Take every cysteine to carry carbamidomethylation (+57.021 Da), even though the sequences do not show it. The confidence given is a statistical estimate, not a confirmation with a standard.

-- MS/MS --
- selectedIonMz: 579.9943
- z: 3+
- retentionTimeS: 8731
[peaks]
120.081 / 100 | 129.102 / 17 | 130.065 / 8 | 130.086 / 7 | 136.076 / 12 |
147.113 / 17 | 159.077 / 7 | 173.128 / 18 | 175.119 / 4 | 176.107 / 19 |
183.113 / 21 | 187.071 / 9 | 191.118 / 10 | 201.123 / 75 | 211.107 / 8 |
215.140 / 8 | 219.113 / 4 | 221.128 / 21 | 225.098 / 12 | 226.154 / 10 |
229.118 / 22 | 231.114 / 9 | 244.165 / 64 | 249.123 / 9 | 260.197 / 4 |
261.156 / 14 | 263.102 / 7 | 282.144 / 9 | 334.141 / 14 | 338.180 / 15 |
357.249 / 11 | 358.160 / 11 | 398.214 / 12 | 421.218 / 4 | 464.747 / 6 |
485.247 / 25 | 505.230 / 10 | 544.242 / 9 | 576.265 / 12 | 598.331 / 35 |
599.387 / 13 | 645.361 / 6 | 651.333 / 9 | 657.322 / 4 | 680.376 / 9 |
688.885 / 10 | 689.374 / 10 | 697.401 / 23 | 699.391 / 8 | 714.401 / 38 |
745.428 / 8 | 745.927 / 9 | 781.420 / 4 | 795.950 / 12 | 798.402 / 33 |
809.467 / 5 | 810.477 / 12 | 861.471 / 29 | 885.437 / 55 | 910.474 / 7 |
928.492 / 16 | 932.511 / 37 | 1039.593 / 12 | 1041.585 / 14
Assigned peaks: {"y1 +K": 147.113, "y2 +N": 261.156, "y3 +H": 398.214, "y4 +S": 485.247, "y5 +L": 598.331, "y6 +V": 697.401, "y7 +L": 810.477, "y9 +TQ": 1039.593, "y11++ +HI": 645.361, "y12++ +S": 688.885, "y13++ +L": 745.428, "y14++ +T": 795.950, "b2 +FT": 249.123, "b6": 699.391, "b8 +TQ": 928.492, "b8++": 464.747, "b9 +L": 1041.585, "y1-H2O": 129.102, "y1-NH3": 130.086, "y6-NH3": 680.376, "b2-H2O": 231.114, "b8-H2O": 910.474, "a2": 221.128, "int LSH": 338.180, "imm(F)": 120.081, "y13++ M+1": 745.927}
Rank 1: FTLSHITQLVLSHNK (prob. 99%)
Modifications: none
Formula: C79H128N22O22
Mass error: +2.1 ppm
Bond coverage: 12 of 14

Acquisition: The sample derives from Homo sapiens. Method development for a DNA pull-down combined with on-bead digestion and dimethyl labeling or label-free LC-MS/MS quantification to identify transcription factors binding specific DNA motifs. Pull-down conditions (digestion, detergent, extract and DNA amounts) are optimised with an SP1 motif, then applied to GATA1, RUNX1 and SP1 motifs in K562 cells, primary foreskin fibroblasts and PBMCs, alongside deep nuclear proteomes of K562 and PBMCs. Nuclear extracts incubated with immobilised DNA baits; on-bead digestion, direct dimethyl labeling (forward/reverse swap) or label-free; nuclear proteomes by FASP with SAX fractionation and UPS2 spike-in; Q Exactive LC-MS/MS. MS/MS fragmentation: HCD.